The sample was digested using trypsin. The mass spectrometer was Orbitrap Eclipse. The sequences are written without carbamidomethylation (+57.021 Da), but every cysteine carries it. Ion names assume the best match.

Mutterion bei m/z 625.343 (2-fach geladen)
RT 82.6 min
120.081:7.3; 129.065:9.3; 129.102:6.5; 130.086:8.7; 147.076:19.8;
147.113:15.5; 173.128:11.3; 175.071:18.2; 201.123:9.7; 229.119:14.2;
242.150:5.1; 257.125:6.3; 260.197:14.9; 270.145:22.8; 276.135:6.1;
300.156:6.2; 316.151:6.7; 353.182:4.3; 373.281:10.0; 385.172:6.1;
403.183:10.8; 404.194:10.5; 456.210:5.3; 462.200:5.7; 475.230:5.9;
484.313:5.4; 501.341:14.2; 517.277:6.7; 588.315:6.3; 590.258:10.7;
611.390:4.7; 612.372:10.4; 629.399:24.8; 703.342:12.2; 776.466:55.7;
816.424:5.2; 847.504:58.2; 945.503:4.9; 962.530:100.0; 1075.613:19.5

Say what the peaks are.
Imm-F 120.081
y1-H2O+ 129.102
y1-NH3+ 130.086
a2+ 147.076
y1+ 147.113
internal-SL-CO 173.128
b2+ 175.071
internal-SL 201.123
internal-LD 229.119
internal-QI 242.150
internal-QQ 257.125
y2+ 260.197
b3-H2O+ 270.145
internal-FQ 276.135
internal-LDA 300.156
internal-SLD 316.151
y3+ 373.281
b4-H2O+ 385.172
b4+ 403.183
internal-FQQ 404.194
b5-H2O+ 456.210
internal-DAFQ 462.200
internal-AFQQ 475.230
y4-NH3+ 484.313
y4+ 501.341
internal-FQQI 517.277
y5-NH3+ 612.372
y5+ 629.399
y6+ 776.466
y7+ 847.504
y8-NH3+ 945.503
y8+ 962.530
y9+ 1075.613

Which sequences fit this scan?
SSLDAFQQILK
How sure: secure, 99%
Other candidates: none

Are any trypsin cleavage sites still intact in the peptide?
Missed sites: 0.

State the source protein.
ADP/ATP translocase (KIW84_055775, A0A9D5AIV8, Pisum sativum), residues 325 to 335.